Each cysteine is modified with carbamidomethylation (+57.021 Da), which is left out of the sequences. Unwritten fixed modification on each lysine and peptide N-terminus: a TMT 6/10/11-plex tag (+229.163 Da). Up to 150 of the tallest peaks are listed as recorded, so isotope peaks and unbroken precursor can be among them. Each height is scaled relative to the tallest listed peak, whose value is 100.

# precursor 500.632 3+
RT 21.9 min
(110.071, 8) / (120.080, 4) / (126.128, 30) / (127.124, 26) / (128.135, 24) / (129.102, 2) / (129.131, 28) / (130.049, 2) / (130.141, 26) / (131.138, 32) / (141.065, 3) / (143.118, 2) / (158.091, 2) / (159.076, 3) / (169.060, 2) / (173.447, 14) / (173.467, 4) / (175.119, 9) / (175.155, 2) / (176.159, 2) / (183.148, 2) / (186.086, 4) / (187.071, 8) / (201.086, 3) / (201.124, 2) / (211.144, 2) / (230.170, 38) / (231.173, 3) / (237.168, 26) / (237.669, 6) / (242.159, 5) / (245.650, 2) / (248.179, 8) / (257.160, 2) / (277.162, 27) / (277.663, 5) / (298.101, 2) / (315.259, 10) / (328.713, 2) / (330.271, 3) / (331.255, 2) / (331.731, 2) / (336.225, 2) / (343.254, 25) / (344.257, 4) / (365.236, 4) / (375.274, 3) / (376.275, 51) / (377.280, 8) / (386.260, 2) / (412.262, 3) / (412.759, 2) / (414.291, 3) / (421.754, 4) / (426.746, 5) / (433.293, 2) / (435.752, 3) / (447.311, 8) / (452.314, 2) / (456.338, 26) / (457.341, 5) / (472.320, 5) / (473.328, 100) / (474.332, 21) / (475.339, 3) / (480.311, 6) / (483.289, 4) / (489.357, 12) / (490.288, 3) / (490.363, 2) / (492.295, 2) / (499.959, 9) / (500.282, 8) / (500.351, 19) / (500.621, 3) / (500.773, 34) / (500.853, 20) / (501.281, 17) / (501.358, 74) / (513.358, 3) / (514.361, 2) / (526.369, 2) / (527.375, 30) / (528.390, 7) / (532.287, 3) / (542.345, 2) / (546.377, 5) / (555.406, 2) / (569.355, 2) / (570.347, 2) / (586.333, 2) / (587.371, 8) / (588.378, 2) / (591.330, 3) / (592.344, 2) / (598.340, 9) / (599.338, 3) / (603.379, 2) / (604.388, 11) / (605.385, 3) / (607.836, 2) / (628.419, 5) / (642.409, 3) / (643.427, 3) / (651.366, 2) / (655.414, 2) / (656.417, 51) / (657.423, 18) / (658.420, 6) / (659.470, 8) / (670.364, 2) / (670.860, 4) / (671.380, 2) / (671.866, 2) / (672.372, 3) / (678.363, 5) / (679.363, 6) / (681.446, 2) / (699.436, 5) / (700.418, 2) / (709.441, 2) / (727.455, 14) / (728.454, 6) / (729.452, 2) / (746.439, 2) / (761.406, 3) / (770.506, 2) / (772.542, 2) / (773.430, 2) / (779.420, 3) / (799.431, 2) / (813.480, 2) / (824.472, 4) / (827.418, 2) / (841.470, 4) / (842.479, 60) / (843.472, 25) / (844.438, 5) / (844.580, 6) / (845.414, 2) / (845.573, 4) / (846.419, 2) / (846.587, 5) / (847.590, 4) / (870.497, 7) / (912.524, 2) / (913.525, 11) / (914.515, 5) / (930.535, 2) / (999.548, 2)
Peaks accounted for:
y1 +K	376.28
y2 +P	473.33
y2++	237.17
y3 +N	587.37
y5 +DA	773.43
b1 +L	343.25
b2 +I	456.34
b3 +A	527.38
b4 +E	656.42
b5 +A	727.46
b6 +D	842.48
b7 +A	913.53
y3-NH3	570.35
b5-H2O	709.44
b6-H2O	824.47
a1	315.26
a4	628.42
internal-AN-CO	158.09
internal-AD-CO	159.08
internal-AN	186.09
internal-AD	187.07
internal-AE	201.09
intact tag	230.17
tag reporter	126.13
tag reporter	127.12
tag reporter	128.14
tag reporter	129.13
tag reporter	130.14
tag reporter	131.14
intact tag iso1	231.17
y2++ iso1	237.67
b1 iso1	344.26
y1 iso1	377.28
b2 iso1	457.34
y2 iso1	474.33
y2 iso2	475.34
y3 iso1	588.38
b4 iso1	657.42
b5 iso1	728.45
b5 iso2	729.45
Candidate: LIAEADANPK (confidence 0.99)
Modifications: only the fixed ones | Chemical formula: C61[13C]8H116N14[15N]2O20 | Calculated mass: 1498.8761 Da | Share of listed intensity explained: 55% | Backbone bonds with an ion: 9 of 9 | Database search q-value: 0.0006 | Order not shown by the fragments: none

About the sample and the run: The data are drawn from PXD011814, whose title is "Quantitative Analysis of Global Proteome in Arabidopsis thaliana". Material from Arabidopsis thaliana was analysed. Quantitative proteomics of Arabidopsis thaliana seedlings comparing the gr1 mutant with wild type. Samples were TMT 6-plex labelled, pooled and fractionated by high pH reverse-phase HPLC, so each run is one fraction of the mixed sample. Sample conditions: material: seedling. The digesting enzyme was trypsin. Acquired on Q Exactive with HCD.